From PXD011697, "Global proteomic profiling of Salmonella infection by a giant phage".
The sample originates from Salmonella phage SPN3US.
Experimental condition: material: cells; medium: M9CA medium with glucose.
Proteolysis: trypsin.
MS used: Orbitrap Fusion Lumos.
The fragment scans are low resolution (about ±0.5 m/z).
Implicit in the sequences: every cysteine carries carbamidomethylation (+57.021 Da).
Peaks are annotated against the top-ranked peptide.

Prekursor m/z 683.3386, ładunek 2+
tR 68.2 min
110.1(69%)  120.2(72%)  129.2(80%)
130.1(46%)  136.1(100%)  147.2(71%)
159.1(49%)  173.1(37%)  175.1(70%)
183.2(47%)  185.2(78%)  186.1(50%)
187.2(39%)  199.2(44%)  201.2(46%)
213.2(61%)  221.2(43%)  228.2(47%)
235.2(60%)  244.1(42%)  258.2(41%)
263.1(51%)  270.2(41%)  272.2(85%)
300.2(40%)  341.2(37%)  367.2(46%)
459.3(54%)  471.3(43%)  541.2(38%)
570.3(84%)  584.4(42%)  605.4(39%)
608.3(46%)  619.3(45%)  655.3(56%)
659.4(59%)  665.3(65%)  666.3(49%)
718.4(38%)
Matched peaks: y1 +K 147.2 | y4 +ALQ 459.3 | y6 +SI 659.4 | b2 +(pyro)-QA 183.2 | b5 +YM(ox)D 608.3 | y1-H2O 129.2 | imm Y 136.1
ID: (pyro)-QAYM(ox)DVSIALQK 90%
Modified residues: cyclisation to pyroglutamate on the N-terminus and oxidation on M4
Monoisotopic mass: 1364.6646 Da
Precursor mass error: -1.4 ppm
Matched intensity: 21%
Bond coverage: 5 of 11
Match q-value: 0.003
From protein: Uncharacterized protein (SPN3US_0199, G5DEU2)
Protein's organism: Salmonella phage
Measured neutral mass: 1364.663 Da